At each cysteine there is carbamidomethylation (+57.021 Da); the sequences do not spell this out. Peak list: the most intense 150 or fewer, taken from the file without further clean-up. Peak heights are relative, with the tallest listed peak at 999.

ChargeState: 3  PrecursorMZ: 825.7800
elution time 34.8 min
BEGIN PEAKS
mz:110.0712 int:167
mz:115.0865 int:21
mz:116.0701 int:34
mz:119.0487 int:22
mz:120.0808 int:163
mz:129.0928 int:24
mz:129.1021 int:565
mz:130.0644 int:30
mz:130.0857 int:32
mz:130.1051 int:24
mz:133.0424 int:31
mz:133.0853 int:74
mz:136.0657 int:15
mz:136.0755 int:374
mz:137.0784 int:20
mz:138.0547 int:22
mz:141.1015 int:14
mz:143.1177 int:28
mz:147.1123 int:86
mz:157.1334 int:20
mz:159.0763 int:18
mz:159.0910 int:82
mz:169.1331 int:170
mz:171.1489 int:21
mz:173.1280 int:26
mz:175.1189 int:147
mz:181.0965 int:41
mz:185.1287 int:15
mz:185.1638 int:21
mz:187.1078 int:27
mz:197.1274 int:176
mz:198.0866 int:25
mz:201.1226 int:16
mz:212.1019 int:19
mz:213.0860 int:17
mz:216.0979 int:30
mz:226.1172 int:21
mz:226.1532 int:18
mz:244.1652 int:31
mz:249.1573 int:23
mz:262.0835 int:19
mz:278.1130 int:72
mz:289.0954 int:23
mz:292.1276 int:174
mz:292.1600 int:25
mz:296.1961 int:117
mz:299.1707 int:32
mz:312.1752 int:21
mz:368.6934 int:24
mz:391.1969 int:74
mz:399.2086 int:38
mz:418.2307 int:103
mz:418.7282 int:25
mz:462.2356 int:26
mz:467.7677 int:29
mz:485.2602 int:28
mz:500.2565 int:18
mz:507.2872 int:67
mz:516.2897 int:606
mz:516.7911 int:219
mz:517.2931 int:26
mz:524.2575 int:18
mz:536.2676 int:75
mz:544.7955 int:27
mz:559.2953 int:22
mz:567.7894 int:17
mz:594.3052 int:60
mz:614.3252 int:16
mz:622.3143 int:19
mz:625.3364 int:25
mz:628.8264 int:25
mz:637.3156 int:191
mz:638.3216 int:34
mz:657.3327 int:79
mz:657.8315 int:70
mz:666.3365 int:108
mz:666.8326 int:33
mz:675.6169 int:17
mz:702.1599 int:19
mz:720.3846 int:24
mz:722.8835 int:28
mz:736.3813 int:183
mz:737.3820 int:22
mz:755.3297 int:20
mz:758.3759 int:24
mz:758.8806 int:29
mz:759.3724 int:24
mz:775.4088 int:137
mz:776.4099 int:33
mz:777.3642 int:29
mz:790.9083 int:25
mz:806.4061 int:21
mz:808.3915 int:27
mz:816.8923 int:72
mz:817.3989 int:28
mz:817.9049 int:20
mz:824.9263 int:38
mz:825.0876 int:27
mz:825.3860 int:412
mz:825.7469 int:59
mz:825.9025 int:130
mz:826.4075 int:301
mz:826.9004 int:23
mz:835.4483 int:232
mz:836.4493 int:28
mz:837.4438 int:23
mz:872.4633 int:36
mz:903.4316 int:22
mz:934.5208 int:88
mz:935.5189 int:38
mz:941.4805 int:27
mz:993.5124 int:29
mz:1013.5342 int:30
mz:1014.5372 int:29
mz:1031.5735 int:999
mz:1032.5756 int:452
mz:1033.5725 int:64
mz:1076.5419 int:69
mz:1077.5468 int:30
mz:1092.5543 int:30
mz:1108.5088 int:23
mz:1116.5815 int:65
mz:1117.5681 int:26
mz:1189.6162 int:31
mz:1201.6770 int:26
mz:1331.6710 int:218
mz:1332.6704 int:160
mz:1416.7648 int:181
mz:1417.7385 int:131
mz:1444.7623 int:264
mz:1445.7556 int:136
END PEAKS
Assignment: YQVLRDPPFASGLPVVVTHSHR - 99%
Monoisotopic mass: 2474.3183 Da
Error: -0.0 ppm
Backbone bonds with an ion: 17 of 21
Source protein: Pappalysin-2 (PAPPA2, Q9BXP8)
Position in protein: 1053-1074
Taxon: Homo sapiens
Peak assignments: 110.0712: immonium H | 120.0808: immonium F | 136.0755: immonium Y | 137.0784: immonium Y 13C | 159.0763: int. AS | 169.1331: int. PV-28 | 173.1280: int. VT-28 | 175.1189: y1 | 197.1274: int. PV | 198.0866: int. ASG-18 | 201.1226: int. VT | 213.0860: int. DP | 216.0979: int. ASG | 292.1276: b2 | 296.1961: int. PVV | 312.1752: y2 | 368.6934: y6(2+) | 391.1969: b3 | 399.2086: y3 | 418.2307: y7(2+) | 418.7282: y7(2+) 13C | 467.7677: y8(2+) | 485.2602: b8(2+) | 507.2872: y9-18(2+) | 516.2897: y9(2+) | 516.7911: y9(2+) 13C | 517.2931: y9(2+) 13C2 | 536.2676: y4 | 628.8264: b11-18(2+) | 637.3156: y5 | 638.3216: y5 13C | 657.3327: b12-18(2+) | 657.8315: b12-18(2+) 13C | 666.3365: b12(2+) | 666.8326: b12(2+) 13C | 722.8835: b13(2+) | 736.3813: y6 | 737.3820: y6 13C | 758.3759: b6-17 | 759.3724: b6-17 13C | 775.4088: b6 | 776.4099: b6 13C | 835.4483: y7 | 836.4493: y7 13C | 872.4633: b7 | 934.5208: y8 | 935.5189: y8 13C | 1031.5735: y9 | 1032.5756: y9 13C | 1033.5725: y9 13C2 | 1116.5815: b9 | 1201.6770: y11 | 1331.6710: b12 | 1332.6704: b12 13C | 1416.7648: a13 | 1444.7623: b13 | 1445.7556: b13 13C

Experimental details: The sample was prepared from Homo sapiens. The sample: material: urine; clinical group: healthy; extract: protein fraction (ultrafiltration retentate, digested); fraction: fraction 7-9; method: LC-MS/MS, Q Exactive. Fragmentation was done with HCD.